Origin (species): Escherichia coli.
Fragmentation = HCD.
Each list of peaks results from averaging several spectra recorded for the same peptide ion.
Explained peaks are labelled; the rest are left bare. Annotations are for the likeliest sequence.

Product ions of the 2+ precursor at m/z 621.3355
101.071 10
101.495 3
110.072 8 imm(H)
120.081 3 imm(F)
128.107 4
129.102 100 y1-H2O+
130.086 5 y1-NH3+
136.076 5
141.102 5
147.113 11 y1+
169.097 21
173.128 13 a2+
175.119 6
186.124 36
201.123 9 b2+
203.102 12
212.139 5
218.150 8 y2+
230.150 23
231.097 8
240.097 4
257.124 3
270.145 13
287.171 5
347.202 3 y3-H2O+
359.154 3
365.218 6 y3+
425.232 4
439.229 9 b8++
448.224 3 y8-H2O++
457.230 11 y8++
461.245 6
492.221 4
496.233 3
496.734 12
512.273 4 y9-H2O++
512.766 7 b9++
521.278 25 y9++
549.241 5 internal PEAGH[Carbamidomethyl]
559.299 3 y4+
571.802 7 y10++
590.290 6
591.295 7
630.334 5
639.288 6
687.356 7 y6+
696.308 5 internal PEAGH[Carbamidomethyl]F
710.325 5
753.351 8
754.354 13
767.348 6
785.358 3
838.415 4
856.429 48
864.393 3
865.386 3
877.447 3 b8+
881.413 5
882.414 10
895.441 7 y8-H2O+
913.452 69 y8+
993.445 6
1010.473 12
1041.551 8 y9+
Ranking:
#1 VTKPEAGH[Carbamidomethyl]FAK, probability 0.75
#2 VTKPE[Carbamidomethyl]AGHFAK, probability 0.20
Organism: Escherichia coli